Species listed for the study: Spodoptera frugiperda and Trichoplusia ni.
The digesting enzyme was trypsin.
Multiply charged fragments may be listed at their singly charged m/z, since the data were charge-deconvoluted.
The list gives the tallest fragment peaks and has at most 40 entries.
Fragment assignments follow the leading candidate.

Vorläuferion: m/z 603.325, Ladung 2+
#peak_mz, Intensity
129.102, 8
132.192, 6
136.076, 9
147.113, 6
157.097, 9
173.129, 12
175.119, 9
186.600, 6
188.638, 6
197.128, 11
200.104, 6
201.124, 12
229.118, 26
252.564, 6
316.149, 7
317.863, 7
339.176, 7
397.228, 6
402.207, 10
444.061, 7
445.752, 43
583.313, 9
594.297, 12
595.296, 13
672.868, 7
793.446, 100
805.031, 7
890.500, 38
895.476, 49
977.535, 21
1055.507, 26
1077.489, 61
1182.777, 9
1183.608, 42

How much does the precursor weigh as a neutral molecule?
It comes to 1204.635 Da, via (m/z − 1.00728) × 2.

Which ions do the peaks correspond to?
  129.102 y1-H2O
  136.076 imm. Y
  147.113 y1
  201.124 a2
  229.118 b2
  316.149 b3
  397.228 y7(2+)
  445.752 y8(2+)
  583.313 y5
  793.446 y7
  890.500 y8
  977.535 y9

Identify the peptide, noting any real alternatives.
LDSPPIYSVSK
Estimated confidence: confident, 99%
Other contenders: none in contention